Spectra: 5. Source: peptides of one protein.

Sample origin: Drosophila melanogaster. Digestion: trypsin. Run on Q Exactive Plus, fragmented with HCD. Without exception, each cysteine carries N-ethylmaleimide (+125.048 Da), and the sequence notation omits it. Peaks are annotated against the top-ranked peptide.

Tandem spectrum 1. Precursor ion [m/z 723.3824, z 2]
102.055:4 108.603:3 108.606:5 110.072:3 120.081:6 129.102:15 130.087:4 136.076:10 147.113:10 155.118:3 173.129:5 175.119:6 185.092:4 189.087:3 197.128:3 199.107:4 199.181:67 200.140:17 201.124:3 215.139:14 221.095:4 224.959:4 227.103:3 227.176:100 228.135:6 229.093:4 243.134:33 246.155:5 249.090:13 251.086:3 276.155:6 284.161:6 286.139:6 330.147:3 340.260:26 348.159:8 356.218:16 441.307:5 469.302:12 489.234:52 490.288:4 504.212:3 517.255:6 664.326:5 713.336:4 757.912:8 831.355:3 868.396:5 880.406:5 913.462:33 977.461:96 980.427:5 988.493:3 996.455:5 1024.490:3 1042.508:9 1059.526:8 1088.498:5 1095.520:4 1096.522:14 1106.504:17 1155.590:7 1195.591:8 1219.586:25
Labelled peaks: y(1) at 147.113, y(2) at 276.155, y(4) at 490.288, y(7) at 880.406, y(8) at 977.461, y(8)++ at 489.234, y(9) at 1106.504, y(10) at 1219.586, b(2) at 227.176, b(3) at 340.260, b(4) at 469.302, y(1)-H2O at 129.102, y(1)-NH3 at 130.087, y(8)-CH4SO at 913.462, y(9)-CH4SO at 1042.508, y(9)-H2O at 1088.498, y(10)-CH4SO at 1155.590, a(2) at 199.181, a(4) at 441.307, internal LT-H2O at 197.128, internal EP-CO at 199.107, internal LT at 215.139, internal EP at 227.103, internal LE at 243.134, internal LLE at 356.218, internal ENM[+15.9949]L at 504.212, imm E at 102.055
Candidate: ILLEPENM[+15.9949]LTEK
Probability: 99%

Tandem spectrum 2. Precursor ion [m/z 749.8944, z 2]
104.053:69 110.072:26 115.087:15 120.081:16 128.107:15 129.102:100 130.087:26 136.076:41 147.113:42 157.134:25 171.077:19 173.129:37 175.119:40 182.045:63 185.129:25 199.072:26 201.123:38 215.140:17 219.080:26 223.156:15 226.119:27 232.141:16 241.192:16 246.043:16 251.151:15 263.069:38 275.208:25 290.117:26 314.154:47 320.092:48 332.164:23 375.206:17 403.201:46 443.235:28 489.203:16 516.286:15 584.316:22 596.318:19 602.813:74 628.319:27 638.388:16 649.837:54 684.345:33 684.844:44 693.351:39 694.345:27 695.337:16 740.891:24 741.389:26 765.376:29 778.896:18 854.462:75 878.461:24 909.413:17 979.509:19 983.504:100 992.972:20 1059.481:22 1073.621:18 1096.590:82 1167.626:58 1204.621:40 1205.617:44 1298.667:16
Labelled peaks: y(1) at 147.113, y(2) at 275.208, y(5) at 638.388, y(7) at 854.462, y(8) at 983.504, y(9) at 1096.590, y(10) at 1167.626, y(10)++ at 584.316, y(11) at 1298.667, y(11)++ at 649.837, y(12)++ at 693.351, b(2) at 201.123, b(3) at 332.164, b(4) at 403.201, b(5) at 516.286, y(1)-H2O at 129.102, y(1)-NH3 at 130.087, y(12)-H2O++ at 684.345, y(12)-NH3++ at 684.844, b(3)-H2O at 314.154, a(2) at 173.129, a(4) at 375.206, precursor-H2O++ at 740.891, precursor-NH3++ at 741.389, internal AL-CO at 157.134, internal AL at 185.129, internal SM at 219.080, internal SMA at 290.117, imm M at 104.053, imm Y at 136.076
Candidate: LSMALESESYIKK
Probability: 99%

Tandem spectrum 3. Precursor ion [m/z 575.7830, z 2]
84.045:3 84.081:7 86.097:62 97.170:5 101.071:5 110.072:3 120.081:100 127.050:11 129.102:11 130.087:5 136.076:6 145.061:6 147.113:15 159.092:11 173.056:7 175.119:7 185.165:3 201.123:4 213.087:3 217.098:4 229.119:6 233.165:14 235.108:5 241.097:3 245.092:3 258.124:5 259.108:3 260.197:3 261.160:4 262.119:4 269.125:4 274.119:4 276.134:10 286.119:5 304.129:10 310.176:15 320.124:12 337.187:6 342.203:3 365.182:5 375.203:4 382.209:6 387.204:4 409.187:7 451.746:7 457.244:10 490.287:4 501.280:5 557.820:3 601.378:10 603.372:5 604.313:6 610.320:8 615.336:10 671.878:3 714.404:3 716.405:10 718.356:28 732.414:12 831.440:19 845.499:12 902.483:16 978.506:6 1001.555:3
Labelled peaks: y(1) at 147.113, y(2) at 310.176, y(3) at 457.244, y(4) at 604.313, y(5) at 718.356, y(6) at 831.440, y(7) at 978.506, b(2) at 173.056, b(3) at 320.124, y(1)-H2O at 129.102, y(1)-NH3 at 130.087, a(2) at 145.061, internal FL-CO at 233.165, internal FL at 261.160, internal NF at 262.119, internal FLN at 375.203, internal NFF at 409.187, imm K-NH3 at 84.081, imm L/I at 86.097, imm F at 120.081, imm Y at 136.076
Candidate: GDFLNFFYK
Probability: 99%

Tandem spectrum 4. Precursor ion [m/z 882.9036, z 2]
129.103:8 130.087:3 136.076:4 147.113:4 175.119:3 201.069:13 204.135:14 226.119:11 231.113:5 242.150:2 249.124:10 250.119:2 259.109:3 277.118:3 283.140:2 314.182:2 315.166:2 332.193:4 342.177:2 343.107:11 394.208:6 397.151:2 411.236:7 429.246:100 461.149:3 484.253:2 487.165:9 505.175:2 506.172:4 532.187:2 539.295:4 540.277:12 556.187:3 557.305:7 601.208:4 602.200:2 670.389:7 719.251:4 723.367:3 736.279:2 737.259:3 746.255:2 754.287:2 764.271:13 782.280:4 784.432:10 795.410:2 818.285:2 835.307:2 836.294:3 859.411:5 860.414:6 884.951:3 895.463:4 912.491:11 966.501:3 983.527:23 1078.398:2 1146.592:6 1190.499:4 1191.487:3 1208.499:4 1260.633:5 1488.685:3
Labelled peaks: y(1) at 147.113, y(2) at 204.135, y(3) at 332.193, y(4) at 429.246, y(5) at 557.305, y(6) at 670.389, y(7) at 784.432, y(8) at 912.491, y(9) at 983.527, y(10) at 1146.592, y(11) at 1260.633, y(12) at 1488.685, b(2) at 277.118, b(3) at 505.175, b(5) at 782.280, b(9) at 1208.499, y(1)-H2O at 129.103, y(1)-NH3 at 130.087, y(3)-H2O at 314.182, y(3)-NH3 at 315.166, y(4)-H2O at 411.236, y(5)-NH3 at 540.277, y(8)-NH3 at 895.463, y(9)-NH3 at 966.501, b(2)-H2O at 259.109, b(3)-H2O at 487.165, b(4)-H2O at 601.208, b(5)-H2O at 764.271, b(6)-H2O at 835.307, b(6)-NH3 at 836.294, b(8)-NH3 at 1078.398, b(9)-H2O at 1190.499, b(9)-NH3 at 1191.487, a(2) at 249.124, a(5) at 754.287, internal QP at 226.119, internal LQ at 242.150, internal PQG at 283.140, internal CN at 343.107, internal QNLQ at 484.253, internal CNY at 506.172, imm Y at 136.076
Candidate: EFCNYAQNLQPQGK
Probability: 99%

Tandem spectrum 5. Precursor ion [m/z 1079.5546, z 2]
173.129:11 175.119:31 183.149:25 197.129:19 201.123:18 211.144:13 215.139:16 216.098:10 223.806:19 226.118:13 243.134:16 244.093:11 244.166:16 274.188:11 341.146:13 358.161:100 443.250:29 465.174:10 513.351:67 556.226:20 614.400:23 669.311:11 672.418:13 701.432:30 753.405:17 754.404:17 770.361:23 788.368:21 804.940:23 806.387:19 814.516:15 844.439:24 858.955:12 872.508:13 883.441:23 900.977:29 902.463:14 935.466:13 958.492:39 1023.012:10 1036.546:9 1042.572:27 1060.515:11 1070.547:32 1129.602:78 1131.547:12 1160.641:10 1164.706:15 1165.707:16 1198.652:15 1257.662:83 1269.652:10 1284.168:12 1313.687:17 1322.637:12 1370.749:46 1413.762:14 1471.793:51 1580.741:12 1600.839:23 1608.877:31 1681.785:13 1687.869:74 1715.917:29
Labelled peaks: y(4) at 513.351, y(5) at 614.400, y(6) at 701.432, y(7) at 814.516, y(8) at 1042.572, y(9) at 1129.602, y(10) at 1257.662, y(11) at 1370.749, y(12) at 1471.793, y(13) at 1600.839, y(14) at 1687.869, y(14)++ at 844.439, y(15)++ at 900.977, y(16)++ at 958.492, y(17)++ at 1023.012, b(2) at 243.134, b(3) at 358.161, b(7) at 788.368, b(6)-H2O at 669.311, b(7)-H2O at 770.361, b(8)-H2O at 883.441, a(2) at 215.139, precursor-H2O++ at 1070.547, internal IS-CO at 173.129, internal PL-CO at 183.149, internal IS at 201.123, internal PL at 211.144, internal QS at 216.098
Candidate: LEDISETIQSCLSTPLRK
Probability: 99%

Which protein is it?
Serine/threonine-protein phosphatase 4 regulatory subunit 3 (flfl, Q9VFS5).

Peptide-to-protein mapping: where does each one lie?
LEDISETIQSCLSTPLRK (143-160), LSMALESESYIKK (163-175), EFCNYAQNLQPQGK (341-354), ILLEPENMLTEK (445-456), GDFLNFFYK (457-465).

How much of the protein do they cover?
66 of 980 residues covered (7%).